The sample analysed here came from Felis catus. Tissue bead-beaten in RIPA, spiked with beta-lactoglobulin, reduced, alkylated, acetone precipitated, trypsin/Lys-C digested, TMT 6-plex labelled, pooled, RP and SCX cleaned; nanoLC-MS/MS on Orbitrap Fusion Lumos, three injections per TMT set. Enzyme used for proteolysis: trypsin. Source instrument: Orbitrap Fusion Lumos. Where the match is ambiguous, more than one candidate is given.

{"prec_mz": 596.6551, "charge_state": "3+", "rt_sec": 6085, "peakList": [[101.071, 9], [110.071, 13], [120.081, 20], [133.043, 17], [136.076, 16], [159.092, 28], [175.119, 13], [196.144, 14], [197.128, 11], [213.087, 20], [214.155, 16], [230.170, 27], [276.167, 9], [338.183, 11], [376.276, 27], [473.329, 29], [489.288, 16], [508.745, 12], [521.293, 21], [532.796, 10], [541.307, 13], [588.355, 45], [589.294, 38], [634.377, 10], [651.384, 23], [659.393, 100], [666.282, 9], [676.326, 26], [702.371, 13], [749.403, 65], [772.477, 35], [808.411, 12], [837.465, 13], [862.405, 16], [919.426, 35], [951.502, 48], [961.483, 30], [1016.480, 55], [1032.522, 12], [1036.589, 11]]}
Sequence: (tmt)-ATSVALPGWSPSETR (99%)
Mods: a TMT 6/10/11-plex tag on the N-terminus
Chemical formula: C76[13C]4H127N20[15N]O25
Monoisotopic mass: 1786.9417 Da
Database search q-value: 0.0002
Source protein: protein kinase C (PKN2, A0ABI7YXM7)
Organism: Felis catus
Explained peaks: 659.39 -> b5, 1016.48 -> y9, 588.36 -> b4, 589.29 -> y5, 919.43 -> y8, 772.48 -> b6, 159.09 -> imm(W), 230.17 -> intact tag, 676.33 -> y6, 489.29 -> b3, 862.41 -> y7, 175.12 -> y1, 508.75 -> y9++, 276.17 -> y2